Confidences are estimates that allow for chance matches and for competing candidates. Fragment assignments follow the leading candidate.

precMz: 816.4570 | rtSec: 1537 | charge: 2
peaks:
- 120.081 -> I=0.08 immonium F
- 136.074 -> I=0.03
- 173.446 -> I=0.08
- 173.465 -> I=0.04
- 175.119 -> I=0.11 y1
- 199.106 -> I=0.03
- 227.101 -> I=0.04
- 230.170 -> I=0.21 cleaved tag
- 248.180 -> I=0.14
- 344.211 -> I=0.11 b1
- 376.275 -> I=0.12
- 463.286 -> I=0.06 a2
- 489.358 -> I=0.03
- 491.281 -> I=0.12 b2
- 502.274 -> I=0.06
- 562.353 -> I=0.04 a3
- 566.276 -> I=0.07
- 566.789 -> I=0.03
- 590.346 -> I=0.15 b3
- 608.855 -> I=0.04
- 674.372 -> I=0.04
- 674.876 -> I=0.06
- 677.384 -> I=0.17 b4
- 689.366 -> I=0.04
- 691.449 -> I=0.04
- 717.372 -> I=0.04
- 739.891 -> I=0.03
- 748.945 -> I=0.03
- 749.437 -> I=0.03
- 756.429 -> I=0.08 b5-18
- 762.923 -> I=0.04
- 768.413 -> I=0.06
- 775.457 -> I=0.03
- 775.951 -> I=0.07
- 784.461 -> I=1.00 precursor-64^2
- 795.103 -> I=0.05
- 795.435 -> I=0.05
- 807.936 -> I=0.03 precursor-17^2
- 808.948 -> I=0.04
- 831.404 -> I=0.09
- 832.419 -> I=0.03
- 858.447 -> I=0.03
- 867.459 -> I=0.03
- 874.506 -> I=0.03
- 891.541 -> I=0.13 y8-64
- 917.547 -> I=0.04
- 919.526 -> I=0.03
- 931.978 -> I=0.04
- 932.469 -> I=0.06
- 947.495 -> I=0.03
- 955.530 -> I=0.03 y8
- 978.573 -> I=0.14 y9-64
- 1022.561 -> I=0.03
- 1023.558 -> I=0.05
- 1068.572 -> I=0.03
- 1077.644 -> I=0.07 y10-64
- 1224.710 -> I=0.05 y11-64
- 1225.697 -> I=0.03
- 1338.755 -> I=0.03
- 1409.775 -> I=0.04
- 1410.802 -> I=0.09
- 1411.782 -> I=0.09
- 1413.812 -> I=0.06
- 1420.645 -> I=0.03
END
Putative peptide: (+229.16)-NFVSPPNM(+15.99)IVIR
Certainty: 90%
Mods: a TMT 6/10/11-plex tag on the N-terminus and oxidation on M8
Intensity explained: 54%
Bonds covered: 5 of 11
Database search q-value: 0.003

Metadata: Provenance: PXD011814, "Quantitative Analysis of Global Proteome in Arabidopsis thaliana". Sample species: Arabidopsis thaliana. Sample conditions: material: seedling. Enzyme used for proteolysis: trypsin. Acquired on Q Exactive with HCD.